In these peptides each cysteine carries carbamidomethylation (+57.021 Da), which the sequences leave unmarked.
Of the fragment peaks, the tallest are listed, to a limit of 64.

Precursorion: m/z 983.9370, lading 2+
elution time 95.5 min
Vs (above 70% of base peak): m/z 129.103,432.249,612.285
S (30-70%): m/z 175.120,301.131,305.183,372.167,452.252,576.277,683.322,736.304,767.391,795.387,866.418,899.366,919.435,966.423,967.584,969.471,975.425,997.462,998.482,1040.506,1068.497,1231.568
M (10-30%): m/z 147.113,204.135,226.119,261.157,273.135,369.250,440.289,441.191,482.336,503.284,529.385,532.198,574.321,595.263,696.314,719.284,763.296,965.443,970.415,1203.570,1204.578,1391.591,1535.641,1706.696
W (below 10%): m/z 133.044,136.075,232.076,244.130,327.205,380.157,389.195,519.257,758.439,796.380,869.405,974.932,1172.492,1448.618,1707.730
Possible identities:
- RSGMYTVAMAYCGSGNNK - 99%
Chemical formula: C80H127N25O27S3
Calculated mass: 1965.8495 Da
Intensity explained: 47%
Backbone bonds with an ion: 12 of 17
Taxon: Homo sapiens
Order not fixed by the main ion series: R1-Y5, G15-N16
Ion assignments:
  129.103 y(1)-H2O
  133.044 immonium C(cam)
  136.075 immonium Y
  147.113 y(1)
  244.130 y(2)-NH3
  261.157 y(2)
  519.257 y(5)
  576.277 y(6)
  595.263 b(5)
  696.314 b(6)
  719.284 y(7)-NH3
  736.304 y(7)
  767.391 a(7)
  795.387 b(7)
  866.418 b(8)
  899.366 y(8)
  969.471 a(9)
  970.415 y(9)
  974.932 parent-H2O++
  975.425 parent-NH3++
  997.462 b(9)
  1040.506 a(10)
  1068.497 b(10)
  1172.492 y(11)
  1203.570 a(11)
  1204.578 a(11) isotope
  1231.568 b(11)
  1391.591 b(12)
  1448.618 b(13)
  1535.641 b(14)
  1706.696 b(16)

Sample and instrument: Sample organism: Homo sapiens. Sample conditions: material: cell line; strain: IOSE397. Enzyme: trypsin. Dissociation method: HCD.